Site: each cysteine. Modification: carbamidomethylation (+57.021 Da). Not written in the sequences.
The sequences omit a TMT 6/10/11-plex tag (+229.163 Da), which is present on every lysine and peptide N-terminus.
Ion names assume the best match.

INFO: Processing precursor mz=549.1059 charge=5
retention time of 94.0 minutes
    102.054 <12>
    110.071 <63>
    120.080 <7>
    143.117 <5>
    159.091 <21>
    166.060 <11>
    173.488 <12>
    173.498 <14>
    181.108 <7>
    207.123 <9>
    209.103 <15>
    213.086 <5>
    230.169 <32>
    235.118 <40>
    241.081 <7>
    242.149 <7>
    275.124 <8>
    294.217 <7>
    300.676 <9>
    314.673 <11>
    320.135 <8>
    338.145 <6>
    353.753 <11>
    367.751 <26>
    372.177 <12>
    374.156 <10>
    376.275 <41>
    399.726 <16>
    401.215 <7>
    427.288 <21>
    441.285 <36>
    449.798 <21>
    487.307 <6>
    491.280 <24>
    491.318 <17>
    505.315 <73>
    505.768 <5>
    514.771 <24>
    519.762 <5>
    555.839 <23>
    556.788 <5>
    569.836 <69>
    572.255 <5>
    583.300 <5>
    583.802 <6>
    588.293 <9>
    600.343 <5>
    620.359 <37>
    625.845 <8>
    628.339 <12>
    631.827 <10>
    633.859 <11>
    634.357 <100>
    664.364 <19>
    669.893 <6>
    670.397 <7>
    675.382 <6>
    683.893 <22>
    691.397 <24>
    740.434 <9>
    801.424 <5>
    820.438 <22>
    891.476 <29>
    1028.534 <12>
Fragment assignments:
* 102.05 = Imm-E
* 110.07 = Imm-H
* 120.08 = Imm-F
* 159.09 = Imm-W
* 181.11 = internal HA-CO
* 207.12 = internal PH-CO
* 209.10 = internal HA
* 230.17 = whole tag
* 235.12 = internal PH
* 275.12 = internal HH
* 294.22 = b1++
* 320.14 = internal HAE-H2O
* 338.15 = internal HAE
* 367.75 = b2++
* 372.18 = internal PHH
* 376.28 = y1
* 441.29 = b3++
* 487.31 = y2-H2O
* 505.32 = y2
* 505.77 = y6-H2O++
* 514.77 = y6++
* 569.84 = b5++
* 572.26 = internal PHHAE
* 583.30 = y7++
* 583.80 = y7++ 13C
* 625.85 = b6-NH3++
* 631.83 = y8++
* 634.36 = b6++
* 675.38 = b7-NH3++
* 683.89 = b7++
* 691.40 = y3
* 740.43 = b8++
* 820.44 = y4
* 891.48 = y5
* 1028.53 = y6
Candidate peptides:
1. KFFQEEVIPHHAEWEK | 0.99
Modifications: only the fixed ones
Chemical formula: C121[13C]12H196N27[15N]3O32
Calculated mass: 2740.4946 Da
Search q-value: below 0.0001
Stretches of unproven order: Q4-E5
Probable co-eluting peptide: GFGHIGIAVPDVHGACK, 4+, precursor 549.06. Ions: b3 491.28, b4 628.34, y4 664.36, y5 801.42

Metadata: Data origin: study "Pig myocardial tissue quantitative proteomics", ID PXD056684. Sample from Sus scrofa domesticus. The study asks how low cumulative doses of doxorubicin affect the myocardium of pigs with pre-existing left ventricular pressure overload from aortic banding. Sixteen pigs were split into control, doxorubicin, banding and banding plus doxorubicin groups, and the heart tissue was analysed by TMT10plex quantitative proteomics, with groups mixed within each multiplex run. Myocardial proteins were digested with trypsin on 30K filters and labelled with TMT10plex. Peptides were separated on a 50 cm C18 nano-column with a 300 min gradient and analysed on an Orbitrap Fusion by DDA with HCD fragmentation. Experimental condition: strain: Large White; material: myocardial tissue. Proteins were digested with trypsin. The measurements used Orbitrap Fusion as the mass spectrometer and HCD for fragmentation.